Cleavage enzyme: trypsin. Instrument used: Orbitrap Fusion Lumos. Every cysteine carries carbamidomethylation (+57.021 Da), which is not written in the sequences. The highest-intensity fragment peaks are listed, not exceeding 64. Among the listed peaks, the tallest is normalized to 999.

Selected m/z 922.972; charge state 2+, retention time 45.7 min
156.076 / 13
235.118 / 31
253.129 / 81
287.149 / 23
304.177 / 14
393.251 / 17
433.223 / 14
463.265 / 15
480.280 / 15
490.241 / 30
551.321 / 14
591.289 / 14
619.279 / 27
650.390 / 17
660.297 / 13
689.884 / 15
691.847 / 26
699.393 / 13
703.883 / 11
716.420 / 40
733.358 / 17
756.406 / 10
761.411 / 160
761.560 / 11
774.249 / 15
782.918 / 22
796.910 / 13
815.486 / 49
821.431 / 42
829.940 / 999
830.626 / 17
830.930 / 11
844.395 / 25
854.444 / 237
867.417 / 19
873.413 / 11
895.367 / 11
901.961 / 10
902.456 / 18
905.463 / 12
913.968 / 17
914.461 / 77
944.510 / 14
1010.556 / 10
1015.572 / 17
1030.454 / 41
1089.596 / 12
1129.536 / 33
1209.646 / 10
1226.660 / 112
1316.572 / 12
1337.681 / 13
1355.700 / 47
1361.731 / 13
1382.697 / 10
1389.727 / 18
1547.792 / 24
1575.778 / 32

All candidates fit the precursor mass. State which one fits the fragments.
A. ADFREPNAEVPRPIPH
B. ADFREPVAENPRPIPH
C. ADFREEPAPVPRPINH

A (ADFREPNAEVPRPIPH). Per candidate, the matched b and y ions number 16 for A, 14 for B and 7 for C.

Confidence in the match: 99%
Peaks accounted for: y14++ = 829.940 | y11+ = 1226.660 | y2+ = 253.129 | parent-NH3++ = 914.461 | y7+ = 815.486 | y12+ = 1355.700 | y14-NH3++ = 821.431 | b9+ = 1030.454 | y6+ = 716.420 | b10+ = 1129.536 | b14-NH3+ = 1575.778 | y2-H2O+ = 235.118 | b4+ = 490.241 | b5+ = 619.279 | b12++ = 691.847 | y9+ = 1015.572 | parent-H2O++ = 913.968 | y4+ = 463.265 | a5+ = 591.289 | internal-FR = 304.177 | b14++ = 796.910 | y12-H2O+ = 1337.681 | y1+ = 156.076 | y6-NH3+ = 699.393 | y13++ = 756.406 | y11-NH3+ = 1209.646